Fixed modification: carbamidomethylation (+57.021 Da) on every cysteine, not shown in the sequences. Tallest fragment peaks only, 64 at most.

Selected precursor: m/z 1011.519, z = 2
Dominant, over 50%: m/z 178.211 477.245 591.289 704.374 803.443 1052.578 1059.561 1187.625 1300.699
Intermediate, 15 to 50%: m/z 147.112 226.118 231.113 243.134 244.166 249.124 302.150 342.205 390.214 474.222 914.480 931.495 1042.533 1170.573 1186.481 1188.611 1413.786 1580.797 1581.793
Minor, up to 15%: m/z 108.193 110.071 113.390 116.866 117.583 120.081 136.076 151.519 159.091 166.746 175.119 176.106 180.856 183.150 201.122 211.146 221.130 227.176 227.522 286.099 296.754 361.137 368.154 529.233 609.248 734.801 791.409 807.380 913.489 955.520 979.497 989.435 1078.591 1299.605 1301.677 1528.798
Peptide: FTASSDLLQQQVLNSGWK - 99%
Modifications: none | Elemental formula: C90H140N24O29 | Calculated mass: 2021.0218 Da | Share of listed intensity explained: 59% | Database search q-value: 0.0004 | Order taken from the database: F1-T2, A3-S5, G16-W17
Labelled peaks: 147.112 y1 +K; 390.214 y3 +GW; 477.245 y4 +S; 591.289 y5 +N; 704.374 y6 +L; 803.443 y7 +V; 931.495 y8 +Q; 1059.561 y9 +Q; 1187.625 y10 +Q; 1300.699 y11 +L; 1413.786 y12 +L; 1528.798 y13 +D; 249.124 b2 +FT; 609.248 b6; 913.489 y8-18; 914.480 y8-17; 1042.533 y9-17; 231.113 b2-18; 302.150 b3-18; 221.130 a2; 227.176 int(LL); 342.205 int(DLL); 361.137 int(ASSD); 120.081 imm F; 159.091 imm W; 1188.611 y10+i

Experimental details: Recorded for this sample: run type: standard; material: synthetic tryptic peptide pool. The spectra come from Orbitrap Fusion ETD, and fragmentation was by HCD. The peptides are synthetic standards.